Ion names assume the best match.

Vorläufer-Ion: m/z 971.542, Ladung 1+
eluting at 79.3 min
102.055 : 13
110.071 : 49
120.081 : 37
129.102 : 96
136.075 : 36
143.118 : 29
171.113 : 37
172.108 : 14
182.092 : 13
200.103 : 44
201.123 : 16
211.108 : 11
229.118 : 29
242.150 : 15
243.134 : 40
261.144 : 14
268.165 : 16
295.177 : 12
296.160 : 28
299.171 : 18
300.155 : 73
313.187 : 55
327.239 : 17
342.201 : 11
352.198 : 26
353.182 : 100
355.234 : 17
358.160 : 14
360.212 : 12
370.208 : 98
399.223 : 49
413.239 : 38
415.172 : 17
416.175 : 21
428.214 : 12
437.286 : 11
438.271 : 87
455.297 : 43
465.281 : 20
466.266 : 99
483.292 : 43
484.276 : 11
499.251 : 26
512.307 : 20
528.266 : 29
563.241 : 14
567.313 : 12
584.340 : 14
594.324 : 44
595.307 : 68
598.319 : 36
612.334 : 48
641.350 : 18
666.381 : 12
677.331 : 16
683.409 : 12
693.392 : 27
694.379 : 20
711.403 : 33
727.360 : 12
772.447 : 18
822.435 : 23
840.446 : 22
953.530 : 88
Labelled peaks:
| m/z | ion |
|---|---|
| 102.055 | Imm-E |
| 143.118 | int IG-CO |
| 171.113 | int IG |
| 172.108 | a2 |
| 200.103 | b2 |
| 201.123 | int EV-CO |
| 211.108 | int EV-H2O |
| 229.118 | int EV |
| 242.150 | int AIG |
| 243.134 | y2-H2O |
| 261.144 | y2 |
| 300.155 | int GIE |
| 313.187 | b3 |
| 342.201 | y3-H2O |
| 352.198 | b4-H2O |
| 353.182 | b4-NH3 |
| 355.234 | int AIGI |
| 358.160 | int EVE |
| 360.212 | y3 |
| 370.208 | b4 |
| 399.223 | int GIEV |
| 413.239 | int IGIE |
| 455.297 | a5 |
| 465.281 | b5-H2O |
| 466.266 | b5-NH3 |
| 483.292 | b5 |
| 584.340 | a6 |
| 594.324 | b6-H2O |
| 595.307 | b6-NH3 |
| 612.334 | b6 |
| 641.350 | y6-H2O |
| 683.409 | a7 |
| 693.392 | b7-H2O |
| 694.379 | b7-NH3 |
| 711.403 | b7 |
| 772.447 | y7 |
| 822.435 | b8-H2O |
| 840.446 | b8 |
| 953.530 | prec-H2O |
Best match: QAIGIEVEL
Estimated confidence: 99%
Modifications: none; Formula: C43H74N10O15; Share of listed intensity explained: 68%; Bonds covered: 7 of 8; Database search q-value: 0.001; Protein: Nuclear pore complex protein Nup205 (NUP205, Q92621); Position in protein: 683-691; Species: Homo sapiens; Precursor neutral mass: 970.535 Da; Residues whose order the peaks leave open: Q1-A2

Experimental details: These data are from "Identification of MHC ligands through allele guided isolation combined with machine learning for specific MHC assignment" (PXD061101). Origin (species): Homo sapiens. Conditions of this sample: strain: LP-1; material: cell line MHC class I immunopeptides; extract: 35% acetonitrile C18 elution. Enzyme field: none; sample not digested. Acquired on Q Exactive with HCD.